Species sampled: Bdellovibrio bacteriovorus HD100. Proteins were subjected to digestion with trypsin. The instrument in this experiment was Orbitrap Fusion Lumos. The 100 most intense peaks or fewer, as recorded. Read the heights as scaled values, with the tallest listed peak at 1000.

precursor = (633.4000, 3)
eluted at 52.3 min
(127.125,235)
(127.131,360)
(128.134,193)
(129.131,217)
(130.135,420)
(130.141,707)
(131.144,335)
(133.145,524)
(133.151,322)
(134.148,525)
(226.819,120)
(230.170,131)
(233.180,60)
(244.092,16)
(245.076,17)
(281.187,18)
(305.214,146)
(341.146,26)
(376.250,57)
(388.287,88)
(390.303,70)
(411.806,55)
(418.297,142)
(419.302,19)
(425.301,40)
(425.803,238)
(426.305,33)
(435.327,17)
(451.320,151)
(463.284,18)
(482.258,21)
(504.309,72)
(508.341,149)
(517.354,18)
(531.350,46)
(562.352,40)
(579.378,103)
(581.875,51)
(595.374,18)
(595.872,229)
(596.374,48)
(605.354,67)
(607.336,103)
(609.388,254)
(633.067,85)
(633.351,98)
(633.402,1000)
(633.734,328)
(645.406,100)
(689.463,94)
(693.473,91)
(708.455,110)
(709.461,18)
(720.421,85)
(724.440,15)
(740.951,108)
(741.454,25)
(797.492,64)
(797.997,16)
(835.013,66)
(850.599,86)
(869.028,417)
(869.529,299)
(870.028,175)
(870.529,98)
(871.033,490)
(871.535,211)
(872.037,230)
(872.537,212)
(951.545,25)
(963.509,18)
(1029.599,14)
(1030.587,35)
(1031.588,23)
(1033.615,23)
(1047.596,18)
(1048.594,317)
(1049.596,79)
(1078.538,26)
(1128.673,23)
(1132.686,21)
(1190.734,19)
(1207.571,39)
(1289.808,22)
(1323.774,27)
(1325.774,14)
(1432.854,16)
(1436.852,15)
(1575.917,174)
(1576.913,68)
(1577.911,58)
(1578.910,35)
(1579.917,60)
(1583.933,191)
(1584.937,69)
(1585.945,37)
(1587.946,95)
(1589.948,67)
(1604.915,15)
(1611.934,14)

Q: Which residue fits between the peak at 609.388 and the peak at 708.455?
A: The observed gap, 99.067, agrees with the residue mass of valine (V), 99.068.

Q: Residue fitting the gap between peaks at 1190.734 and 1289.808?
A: Gap: 99.074 | Match: valine (V) | Residue mass: 99.068

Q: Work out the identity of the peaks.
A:
m/z 127.125: reporter
m/z 127.131: reporter
m/z 128.134: reporter
m/z 129.131: reporter
m/z 130.135: reporter
m/z 130.141: reporter
m/z 131.144: reporter
m/z 133.145: reporter
m/z 133.151: reporter
m/z 134.148: reporter
m/z 305.214: tag ion
m/z 341.146: int PNE
m/z 390.303: a1
m/z 418.297: b1
m/z 419.302: b1+i
m/z 425.803: b2²⁺
m/z 426.305: b2²⁺+i
m/z 451.320: y1
m/z 508.341: y2
m/z 531.350: b4²⁺
m/z 595.872: b5²⁺
m/z 596.374: b5²⁺+i
m/z 609.388: y3
m/z 633.402: parent³⁺
m/z 633.734: parent³⁺+i
m/z 645.406: b6²⁺
m/z 708.455: y4
m/z 709.461: y4+i
m/z 724.440: b8²⁺
m/z 740.951: y8²⁺
m/z 741.454: y8²⁺+i
m/z 850.599: b2
m/z 951.545: y6
m/z 1030.587: y7-H2O
m/z 1031.588: y7-H2O+i
m/z 1048.594: y7
m/z 1049.596: y7+i
m/z 1190.734: b5
m/z 1289.808: b6

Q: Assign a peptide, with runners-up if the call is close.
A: [+304.2071]-LK[+304.2071]PNEVTGK[+304.2071], firm
Likely interfering peptide: [+304.2071]-ASSGLNEDEIQK[+304.2071]/3 at m/z 633.68, with b2 463.284, y2 579.378, b4 607.336, b5 720.421, b7 963.509, b8 1078.538, b9 1207.571